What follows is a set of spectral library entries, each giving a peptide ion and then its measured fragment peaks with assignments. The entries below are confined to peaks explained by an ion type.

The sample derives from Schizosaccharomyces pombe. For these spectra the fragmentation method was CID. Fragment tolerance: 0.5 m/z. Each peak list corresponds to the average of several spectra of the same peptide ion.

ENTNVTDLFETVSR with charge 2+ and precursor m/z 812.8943
* 262.20 -> 8 <y2>
* 361.30 -> 5 <y3>
* 441.20 -> 5 <b4-H2O>
* 462.40 -> 19 <y4>
* 540.30 -> 40 <b5-H2O>
* 558.40 -> 7 <b5>
* 591.30 -> 31 <y5>
* 592.40 -> 3 <y5 iso1>
* 641.40 -> 9 <b6-H2O>
* 738.40 -> 40 <y6>
* 739.40 -> 7 <y6 iso1>
* 756.30 -> 7 <b7-H2O>
* 774.30 -> 4 <b7>
* 804.10 -> 9 <parent-H2O++>
* 851.50 -> 18 <y7>
* 852.40 -> 6 <y7 iso1>
* 869.30 -> 12 <b8-H2O>
* 870.30 -> 6 <b8-H2O iso1>
* 887.50 -> 5 <b8>
* 966.50 -> 26 <y8>
* 967.60 -> 4 <y8 iso1>
* 1016.40 -> 13 <b9-H2O>
* 1034.50 -> 6 <b9>
* 1049.50 -> 4 <y9-H2O>
* 1067.50 -> 100 <y9>
* 1068.60 -> 14 <y9 iso1>
* 1163.50 -> 6 <b10>
* 1166.50 -> 10 <y10>
* 1280.70 -> 7 <y11>
* 1363.60 -> 5 <b12>
* 1381.70 -> 5 <y12>
Est. probability: 99%

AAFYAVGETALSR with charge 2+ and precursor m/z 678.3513
* 262.20 -> 16 <y2 or a3>
* 375.30 -> 22 <y3>
* 446.30 -> 22 <y4>
* 453.20 -> 7 <b4>
* 496.30 -> 6 <a5>
* 524.30 -> 23 <b5>
* 547.40 -> 28 <y5>
* 595.30 -> 9 <a6>
* 607.40 -> 15 <y11++>
* 623.30 -> 61 <b6>
* 642.80 -> 14 <y12++>
* 658.40 -> 13 <y6-H2O>
* 662.40 -> 14 <b7-H2O>
* 663.30 -> 6 <b7-H2O iso1>
* 669.40 -> 67 <parent-H2O++>
* 715.40 -> 10 <y7-H2O>
* 733.40 -> 100 <y7>
* 734.50 -> 7 <y7 iso1>
* 791.40 -> 5 <b8-H2O>
* 809.30 -> 16 <b8>
* 810.40 -> 8 <b8 iso1>
* 814.40 -> 5 <y8-H2O>
* 832.40 -> 43 <y8>
* 892.40 -> 9 <b9-H2O>
* 903.50 -> 27 <y9>
* 910.40 -> 20 <b9>
* 963.40 -> 16 <b10-H2O>
* 981.40 -> 15 <b10>
* 1066.50 -> 11 <y10>
* 1076.50 -> 7 <b11-H2O>
* 1094.40 -> 36 <b11>
* 1181.60 -> 10 <b12>
Est. probability: 99%

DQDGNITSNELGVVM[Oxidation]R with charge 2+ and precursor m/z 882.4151
* 322.20 -> 10 <y2>
* 421.30 -> 49 <y3>
* 577.40 -> 64 <y5>
* 578.40 -> 7 <y5 iso1>
* 625.30 -> 6 <b6-H2O>
* 626.30 -> 14 <b6-NH3>
* 643.30 -> 24 <b6>
* 690.40 -> 28 <y6>
* 727.30 -> 11 <b7-NH3>
* 744.40 -> 8 <b7>
* 760.90 -> 9 <y14++>
* 814.40 -> 6 <b8-NH3>
* 819.40 -> 16 <y7>
* 820.50 -> 5 <y7 iso1>
* 873.40 -> 7 <parent-H2O++>
* 933.50 -> 21 <y8>
* 934.50 -> 6 <y8 iso1>
* 1020.50 -> 49 <y9>
* 1021.50 -> 12 <y9 iso1>
* 1074.60 -> 8 <b10>
* 1121.50 -> 100 <y10>
* 1122.50 -> 26 <y10 iso1>
* 1169.50 -> 9 <b11-H2O>
* 1170.40 -> 16 <b11-NH3>
* 1171.60 -> 6 <b11-NH3 iso1>
* 1187.50 -> 24 <b11>
* 1188.50 -> 8 <b11 iso1>
* 1227.60 -> 6 <b12-NH3>
* 1234.60 -> 16 <y11>
* 1325.50 -> 15 <b13-H2O>
* 1326.60 -> 24 <b13-NH3>
* 1327.50 -> 7 <b13-NH3 iso1>
* 1343.50 -> 36 <b13>
* 1344.60 -> 13 <b13 iso1>
* 1405.60 -> 6 <y13>
* 1425.60 -> 7 <b14-NH3>
* 1589.70 -> 8 <b15>
Est. probability: 99%

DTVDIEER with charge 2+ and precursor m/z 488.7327
* 175.10 -> 5 <y1>
* 189.10 -> 6 <a2>
* 199.10 -> 4 <b2-H2O>
* 217.00 -> 13 <b2>
* 288.10 -> 2 <a3>
* 298.20 -> 26 <b3-H2O>
* 304.10 -> 9 <y2>
* 316.10 -> 4 <b3>
* 380.70 -> 9 <y6++>
* 431.20 -> 10 <b4>
* 433.30 -> 39 <y3>
* 434.40 -> 3 <y3 iso1>
* 526.20 -> 11 <b5-H2O>
* 546.40 -> 21 <y4>
* 547.40 -> 3 <y4 iso1>
* 655.30 -> 4 <b6-H2O>
* 661.30 -> 100 <y5>
* 662.40 -> 11 <y5 iso1>
* 673.30 -> 3 <b6>
* 760.40 -> 57 <y6>
* 761.30 -> 8 <y6 iso1>
Est. probability: 99%

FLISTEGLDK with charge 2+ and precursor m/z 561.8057
* 233.20 -> 22 <a2>
* 261.10 -> 29 <b2>
* 374.30 -> 8 <b3>
* 432.30 -> 7 <y4>
* 461.40 -> 8 <b4>
* 662.40 -> 11 <y6>
* 749.40 -> 59 <y7>
* 750.50 -> 11 <y7 iso1>
* 862.40 -> 100 <y8>
* 863.50 -> 21 <y8 iso1>
* 976.50 -> 3 <b9>
Est. probability: 99%